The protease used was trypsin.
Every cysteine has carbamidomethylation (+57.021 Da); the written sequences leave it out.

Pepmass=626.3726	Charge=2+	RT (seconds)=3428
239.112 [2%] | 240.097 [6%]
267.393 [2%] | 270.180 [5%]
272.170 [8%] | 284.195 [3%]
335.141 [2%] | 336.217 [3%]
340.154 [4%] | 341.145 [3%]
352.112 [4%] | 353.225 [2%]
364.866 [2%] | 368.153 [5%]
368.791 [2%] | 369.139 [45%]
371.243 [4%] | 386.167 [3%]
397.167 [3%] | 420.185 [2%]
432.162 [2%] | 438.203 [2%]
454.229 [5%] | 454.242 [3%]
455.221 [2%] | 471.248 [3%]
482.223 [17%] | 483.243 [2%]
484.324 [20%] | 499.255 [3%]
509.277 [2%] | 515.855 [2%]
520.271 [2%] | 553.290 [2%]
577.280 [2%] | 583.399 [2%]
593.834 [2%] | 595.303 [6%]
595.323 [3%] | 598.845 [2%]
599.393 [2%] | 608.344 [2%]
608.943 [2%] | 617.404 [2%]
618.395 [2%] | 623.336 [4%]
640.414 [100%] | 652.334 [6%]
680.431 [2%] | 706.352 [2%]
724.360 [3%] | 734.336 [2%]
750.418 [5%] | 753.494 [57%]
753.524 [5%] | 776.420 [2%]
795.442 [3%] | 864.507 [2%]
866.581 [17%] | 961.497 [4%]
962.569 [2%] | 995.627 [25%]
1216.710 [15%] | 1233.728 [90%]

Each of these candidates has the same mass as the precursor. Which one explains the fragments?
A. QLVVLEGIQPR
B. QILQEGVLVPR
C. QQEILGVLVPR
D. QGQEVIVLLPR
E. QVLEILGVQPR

Best fit: C
b and y ion matches: 1 for A, 5 for B, 10 for C, 1 for D and 1 for E.

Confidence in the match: secure
What each peak is:
- b2-H2O, 239.11
- b2-NH3, 240.10
- int. LGV, 270.18
- y2, 272.17
- int. ILG, 284.20
- b3-H2O, 368.15
- b3-NH3, 369.14
- y3, 371.24
- b3, 386.17
- b4-NH3, 482.22
- y4, 484.32
- b4, 499.26
- y5, 583.40
- b5-NH3, 595.30
- y6, 640.41
- b6-NH3, 652.33
- b7-H2O, 750.42
- y7, 753.49
- y8, 866.58
- b9-H2O, 962.57
- y9, 995.63